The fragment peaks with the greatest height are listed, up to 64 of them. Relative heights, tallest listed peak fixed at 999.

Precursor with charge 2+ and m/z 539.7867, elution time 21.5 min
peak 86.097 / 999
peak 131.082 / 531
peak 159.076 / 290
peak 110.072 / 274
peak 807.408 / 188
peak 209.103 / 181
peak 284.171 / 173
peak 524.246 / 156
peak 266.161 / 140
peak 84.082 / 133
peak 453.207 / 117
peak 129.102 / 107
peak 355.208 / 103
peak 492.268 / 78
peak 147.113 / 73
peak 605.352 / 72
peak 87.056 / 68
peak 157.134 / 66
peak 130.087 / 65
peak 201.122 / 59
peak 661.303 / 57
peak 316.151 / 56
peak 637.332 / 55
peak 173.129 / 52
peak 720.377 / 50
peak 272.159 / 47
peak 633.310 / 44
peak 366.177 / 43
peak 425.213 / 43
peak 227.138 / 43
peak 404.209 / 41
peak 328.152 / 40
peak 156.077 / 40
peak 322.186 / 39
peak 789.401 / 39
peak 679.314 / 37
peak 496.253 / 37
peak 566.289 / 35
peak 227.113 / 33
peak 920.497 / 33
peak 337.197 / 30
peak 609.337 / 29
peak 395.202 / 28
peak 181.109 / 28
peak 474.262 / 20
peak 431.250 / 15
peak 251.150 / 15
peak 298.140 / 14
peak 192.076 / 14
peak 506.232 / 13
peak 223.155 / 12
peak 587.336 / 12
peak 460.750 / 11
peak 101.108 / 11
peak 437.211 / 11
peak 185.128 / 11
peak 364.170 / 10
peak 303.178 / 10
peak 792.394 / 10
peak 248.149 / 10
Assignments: 147.11 y1+, 679.31 y5+, 807.41 y6+, 404.21 y6++, 920.50 y7+, 460.75 y7++, 159.08 b2+, 272.16 b3+, 129.10 y1-H2O+, 130.09 y1-NH3+, 661.30 y5-H2O+, 789.40 y6-H2O+, 395.20 y6-H2O++, 131.08 a2+, 173.13 int SL-CO, 201.12 int SL, 84.08 imm K-NH3, 86.10 imm L/I, 101.11 imm K, 110.07 imm H
Suggested sequence: ASLKYHMTK - more likely than not, 80% or anything else - less likely, 20%
Measured neutral mass: 1077.559 Da

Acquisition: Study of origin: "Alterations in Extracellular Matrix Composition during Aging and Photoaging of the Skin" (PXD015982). The sample is from Homo sapiens. Recorded for this sample: material: skin, forearm (sun-exposed); extract: cellular fraction (NaCl/CHAPS). Protein cleavage by trypsin. Measurements were performed with LTQ Orbitrap Velos as the instrument.